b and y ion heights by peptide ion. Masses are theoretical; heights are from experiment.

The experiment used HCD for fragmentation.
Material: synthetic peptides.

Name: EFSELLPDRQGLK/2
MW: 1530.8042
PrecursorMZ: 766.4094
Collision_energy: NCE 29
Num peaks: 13
147.113 6 y1
277.118 5 b2
493.193 8 b4
520.317 4 y9++
601.378 6 y5
606.277 5 b5
628.354 12 y11++
701.888 8 y12++
719.361 7 b6
813.458 100 y7
926.542 30 y8
1039.626 16 y9
1255.700 8 y11

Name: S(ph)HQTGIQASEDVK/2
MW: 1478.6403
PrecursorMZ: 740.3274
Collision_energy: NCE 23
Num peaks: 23
147.113 23 y1
246.181 67 y2
305.065 51 b2
361.208 13 y3
433.123 37 b3
490.251 13 y4
534.171 30 b4
577.283 18 y5
588.299 9 y11++
591.192 9 b5
648.320 30 y6
656.828 21 y12++
704.276 18 b6
776.378 46 y7
832.335 18 b7
889.463 13 y8
903.372 20 b8
946.484 50 y9
1047.532 100 y10
1119.447 14 b10
1175.590 49 y11
1234.474 59 b11
1333.542 14 b12

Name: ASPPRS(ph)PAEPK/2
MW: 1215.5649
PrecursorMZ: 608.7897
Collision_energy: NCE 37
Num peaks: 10
147.113 9 y1
159.076 3 b2
244.166 100 y2
373.208 3 y3
509.283 3 b5
529.755 12 y9++
541.298 10 y5
844.371 3 b8
973.414 22 b9
1058.503 3 y9

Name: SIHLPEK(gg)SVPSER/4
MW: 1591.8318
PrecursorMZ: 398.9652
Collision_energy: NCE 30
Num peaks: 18
175.119 15 y1
201.123 2 b2
244.627 37 y4++
274.663 2 b5++
304.162 7 y2
338.182 32 b3
339.184 10 b6++
391.194 38 y3
451.266 28 b4
460.253 3 b7++
488.246 100 y4
503.769 4 b8++
548.319 2 b5
587.315 2 y5
628.336 2 y10++
674.347 2 y6
677.362 6 b6
919.500 1 b7

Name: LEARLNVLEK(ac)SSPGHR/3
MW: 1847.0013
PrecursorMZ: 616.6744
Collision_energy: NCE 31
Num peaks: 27
175.119 21 y1
233.630 19 y4++
243.134 9 b2
277.146 7 y5++
312.178 2 y2
349.203 6 b6++
369.199 7 y3
398.737 15 b7++
405.714 15 y7++
455.279 6 b8++
466.252 62 y4
470.272 2 b4
526.778 8 y9++
553.284 43 y5
583.356 3 b5
640.316 100 y6
697.399 27 b6
796.468 85 b7
803.445 19 y14++
810.422 48 y7
867.966 16 y15++
909.552 34 b8
939.464 59 y8
1038.594 38 b9
1052.548 10 y9
1208.700 5 b10
1382.764 3 b12